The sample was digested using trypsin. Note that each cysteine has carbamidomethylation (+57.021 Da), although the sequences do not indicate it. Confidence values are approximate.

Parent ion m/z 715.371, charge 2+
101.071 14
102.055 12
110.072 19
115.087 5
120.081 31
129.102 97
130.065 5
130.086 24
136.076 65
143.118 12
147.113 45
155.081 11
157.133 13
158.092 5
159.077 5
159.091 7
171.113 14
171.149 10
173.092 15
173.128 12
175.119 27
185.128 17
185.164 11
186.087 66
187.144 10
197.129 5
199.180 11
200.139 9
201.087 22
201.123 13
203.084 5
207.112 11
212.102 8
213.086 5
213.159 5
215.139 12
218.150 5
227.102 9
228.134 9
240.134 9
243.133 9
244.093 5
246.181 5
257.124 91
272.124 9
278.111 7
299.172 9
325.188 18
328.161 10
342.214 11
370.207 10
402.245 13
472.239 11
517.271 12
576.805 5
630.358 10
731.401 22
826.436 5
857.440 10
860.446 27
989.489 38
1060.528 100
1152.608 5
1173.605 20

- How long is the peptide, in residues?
  The peptide has 13 residues.

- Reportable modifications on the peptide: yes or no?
  No, none to report.

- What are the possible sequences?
  ANAIAEETLDQVR (prob. 99%)

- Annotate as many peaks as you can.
  imm Q = 101.071 | imm E = 102.055 | a2 = 158.092 | y1 = 175.119 | b2 = 186.087 | b3 = 257.124 | int. NAI = 299.172 | a4 = 342.214 | b4 = 370.207 | y3 = 402.245 | y4 = 517.271 | y5 = 630.358 | y6 = 731.401 | y7 = 860.446 | y8 = 989.489 | y9 = 1060.528 | y10 = 1173.605

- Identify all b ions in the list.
  b2, b3 and b4.

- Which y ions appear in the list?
  y1, y3, y4, y5, y6, y7, y8, y9 and y10.

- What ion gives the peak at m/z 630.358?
  At m/z 630.358 the ion is y5, which denotes the last 5 residues (LDQVR), charge 1+.

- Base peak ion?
  The signal at m/z 1060.528 is annotated y9: the last 9 residues (AEETLDQVR), charge 1+.